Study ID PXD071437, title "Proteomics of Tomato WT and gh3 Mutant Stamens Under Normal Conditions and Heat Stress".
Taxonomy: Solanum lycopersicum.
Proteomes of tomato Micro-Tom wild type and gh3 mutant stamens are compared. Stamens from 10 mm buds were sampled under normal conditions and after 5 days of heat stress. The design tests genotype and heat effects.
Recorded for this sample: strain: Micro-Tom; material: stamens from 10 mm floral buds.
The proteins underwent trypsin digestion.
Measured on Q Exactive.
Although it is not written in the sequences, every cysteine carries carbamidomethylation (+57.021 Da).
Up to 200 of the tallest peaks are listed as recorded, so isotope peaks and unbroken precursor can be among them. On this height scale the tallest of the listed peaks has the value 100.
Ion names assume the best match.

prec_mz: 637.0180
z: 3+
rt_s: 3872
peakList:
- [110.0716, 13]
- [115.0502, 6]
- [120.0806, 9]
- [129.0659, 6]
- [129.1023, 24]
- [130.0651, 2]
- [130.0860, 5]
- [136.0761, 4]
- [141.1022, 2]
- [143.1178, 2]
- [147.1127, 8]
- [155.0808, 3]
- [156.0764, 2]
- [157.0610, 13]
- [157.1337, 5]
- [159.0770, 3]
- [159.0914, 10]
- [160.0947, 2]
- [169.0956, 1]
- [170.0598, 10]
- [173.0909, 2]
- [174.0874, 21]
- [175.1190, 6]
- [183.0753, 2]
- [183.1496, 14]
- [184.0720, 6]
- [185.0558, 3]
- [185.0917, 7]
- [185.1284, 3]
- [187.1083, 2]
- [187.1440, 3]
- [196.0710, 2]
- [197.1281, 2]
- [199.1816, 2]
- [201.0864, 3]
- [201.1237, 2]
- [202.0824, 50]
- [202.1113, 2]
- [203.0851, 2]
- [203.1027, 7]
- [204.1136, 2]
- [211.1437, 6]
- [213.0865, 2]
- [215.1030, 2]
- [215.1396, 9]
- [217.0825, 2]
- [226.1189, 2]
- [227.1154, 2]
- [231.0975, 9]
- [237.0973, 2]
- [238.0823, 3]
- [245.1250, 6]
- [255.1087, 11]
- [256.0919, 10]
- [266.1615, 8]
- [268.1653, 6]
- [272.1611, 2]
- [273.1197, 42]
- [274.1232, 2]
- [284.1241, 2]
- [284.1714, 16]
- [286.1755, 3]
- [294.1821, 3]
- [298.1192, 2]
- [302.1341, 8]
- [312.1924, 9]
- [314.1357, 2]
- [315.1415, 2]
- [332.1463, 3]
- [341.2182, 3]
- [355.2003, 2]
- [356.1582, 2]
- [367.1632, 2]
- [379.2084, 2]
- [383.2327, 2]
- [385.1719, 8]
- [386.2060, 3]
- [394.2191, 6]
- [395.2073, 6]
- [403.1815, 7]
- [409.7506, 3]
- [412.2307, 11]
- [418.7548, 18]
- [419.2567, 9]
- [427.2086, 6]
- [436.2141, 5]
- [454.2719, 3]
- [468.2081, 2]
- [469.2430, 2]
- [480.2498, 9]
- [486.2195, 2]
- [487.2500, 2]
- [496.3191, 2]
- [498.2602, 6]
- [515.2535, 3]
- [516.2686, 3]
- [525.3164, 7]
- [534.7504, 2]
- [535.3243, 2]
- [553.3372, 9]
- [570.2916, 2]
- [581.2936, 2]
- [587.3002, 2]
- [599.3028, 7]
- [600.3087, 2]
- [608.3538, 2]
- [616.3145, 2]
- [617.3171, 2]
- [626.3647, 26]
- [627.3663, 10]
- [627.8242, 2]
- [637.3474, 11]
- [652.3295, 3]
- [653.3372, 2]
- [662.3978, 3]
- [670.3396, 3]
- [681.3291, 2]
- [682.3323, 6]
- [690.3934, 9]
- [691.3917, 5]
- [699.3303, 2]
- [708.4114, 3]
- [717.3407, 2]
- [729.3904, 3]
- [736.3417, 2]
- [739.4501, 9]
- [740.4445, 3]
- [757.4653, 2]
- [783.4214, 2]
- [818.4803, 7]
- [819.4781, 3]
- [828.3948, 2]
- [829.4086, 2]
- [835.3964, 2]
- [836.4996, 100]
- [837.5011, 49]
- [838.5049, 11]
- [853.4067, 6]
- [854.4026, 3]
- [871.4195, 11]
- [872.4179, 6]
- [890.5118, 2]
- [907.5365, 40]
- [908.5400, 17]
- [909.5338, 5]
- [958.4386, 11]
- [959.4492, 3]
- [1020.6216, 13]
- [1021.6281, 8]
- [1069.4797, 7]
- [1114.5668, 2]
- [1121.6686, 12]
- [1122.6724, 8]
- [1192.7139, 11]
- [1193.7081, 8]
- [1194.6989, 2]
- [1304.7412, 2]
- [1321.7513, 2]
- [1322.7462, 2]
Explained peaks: y1 (147.1127), y2 (284.1714), y3 (412.2307), y4 (525.3164), y5 (626.3647), y6 (739.4501), y7 (836.4996), y7^2 (418.7548), y8 (907.5365), y8^2 (454.2719), y9 (1020.6216), y10 (1121.6686), y11 (1192.7139), y12 (1321.7513), b2 (202.0824), b3 (273.1197), b4 (386.2060), b5 (487.2500), b7 (717.3407), y1-18 (129.1023), y1-17 (130.0860), y2-18 (266.1615), y3-18 (394.2191), y3-17 (395.2073), y5-18 (608.3538), y7-18 (818.4803), y7-18^2 (409.7506), y8-17 (890.5118), b2-18 (184.0720), b2-17 (185.0558), b3-18 (255.1087), b3-17 (256.0919), b5-18 (469.2430), b6-18 (570.2916), b7-18 (699.3303), b9-18 (871.4195), a2 (174.0874), a3 (245.1250), internal AP-28 (141.1022), internal AT-18 (155.0808), internal AL-28 (157.1337), internal SA (159.0770), internal AP (169.0956), internal AT (173.0909), internal EA-18 (183.0753), internal PI-28 (183.1496), internal TT-18 (185.0917), internal AL (185.1284), internal LT-28 (187.1440), internal LT-18 (197.1281), internal EA (201.0864), internal TT (203.1027), internal PI (211.1437), internal TE-18 (213.0865), internal LT (215.1396), internal TE (231.0975), internal ALT-18 (268.1653), internal SAL (272.1611), internal TEA-18 (284.1241), internal ALT (286.1755), internal PIT-18 (294.1821), internal TEA (302.1341), internal PIT (312.1924), internal TTE-18 (314.1357), internal TTE (332.1463), internal IQH (379.2084), internal TTEA (403.1815), internal PITIQ (553.3372), internal PITIQH (690.3934), imm. H (110.0716), b2 isotope (203.0851), b3 isotope (274.1232), y7^2 isotope (419.2567), y5 isotope (627.3663), internal PITIQH isotope (691.3917), y7-18 isotope (819.4781), y7 isotope (837.5011), y7 2nd isotope (838.5049), b9-18 isotope (872.4179), y8 isotope (908.5400), y9 isotope (1021.6281), y10 isotope (1122.6724), y11 isotope (1193.7081), y12 isotope (1322.7462)
Rank 1: NSALTTEATLAPITIQHK
Conf.: almost certain, 99%
Also possible: none found
Chemical formula: C83H141N23O28
Calculated monoisotopic mass: 1908.0316 Da
Bonds covered: 16 of 17
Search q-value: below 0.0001
Protein: Caleosin (A0A3Q7I8T6)
Protein's organism: Solanum lycopersicum